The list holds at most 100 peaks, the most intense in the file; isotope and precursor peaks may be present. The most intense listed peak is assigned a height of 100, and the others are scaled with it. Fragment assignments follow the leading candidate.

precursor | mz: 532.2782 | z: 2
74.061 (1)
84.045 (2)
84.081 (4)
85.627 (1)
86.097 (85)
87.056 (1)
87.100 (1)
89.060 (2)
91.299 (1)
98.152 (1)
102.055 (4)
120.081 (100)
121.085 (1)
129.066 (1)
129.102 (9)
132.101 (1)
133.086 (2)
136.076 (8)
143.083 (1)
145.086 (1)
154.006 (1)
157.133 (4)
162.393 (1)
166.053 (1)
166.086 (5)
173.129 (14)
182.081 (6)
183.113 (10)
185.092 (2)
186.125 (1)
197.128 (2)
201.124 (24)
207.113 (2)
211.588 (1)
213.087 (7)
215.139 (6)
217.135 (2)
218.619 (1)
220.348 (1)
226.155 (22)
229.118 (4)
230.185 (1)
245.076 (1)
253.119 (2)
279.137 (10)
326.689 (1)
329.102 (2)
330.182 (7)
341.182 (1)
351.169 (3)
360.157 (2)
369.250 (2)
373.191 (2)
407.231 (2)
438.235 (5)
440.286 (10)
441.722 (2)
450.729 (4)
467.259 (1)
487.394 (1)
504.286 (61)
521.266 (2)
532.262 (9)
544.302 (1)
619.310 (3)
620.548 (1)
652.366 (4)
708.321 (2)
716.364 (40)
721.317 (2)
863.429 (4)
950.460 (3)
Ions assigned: 120.081 -> imm(F); 86.097 -> imm(L/I); 504.286 -> y4; 716.364 -> y6; 201.124 -> b2; 226.155 -> int PK; 173.129 -> a2; 183.113 -> b2-H2O; 440.286 -> y4-CH4SO; 279.137 -> y2; 213.087 -> int PD; 330.182 -> b3-H2O; 215.139 -> y2-CH4SO; 438.235 -> int PDPK; 84.081 -> imm(K-NH3); 652.366 -> y6-CH4SO; 863.429 -> y7; 950.460 -> y8; 619.310 -> y5; 407.231 -> y3; 373.191 -> int PKM[+15.9949]; 360.157 -> int FPD; 185.092 -> int PD-CO; 121.085 -> imm(F) 13C; 341.182 -> int DPK; 132.101 -> y1; 87.100 -> imm(L/I) 13C
Possible peptides:
* ISFPDPKM[+15.9949]L, probability 0.99
Modifications: oxidation on M8
Molecular formula: C49H78N10O14S
Precursor mass error: -0.1 ppm
Cleavages seen: 8 of 8
Neutral mass: 1062.542 Da
Order not shown by the fragments: none

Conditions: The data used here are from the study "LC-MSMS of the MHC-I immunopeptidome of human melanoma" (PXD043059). Sample from Homo sapiens. Conditions of this sample: extract: MHC class I immunoprecipitated peptides. The peptides under study were measured in the absence of a protease digestion step. MS used: orbitrap.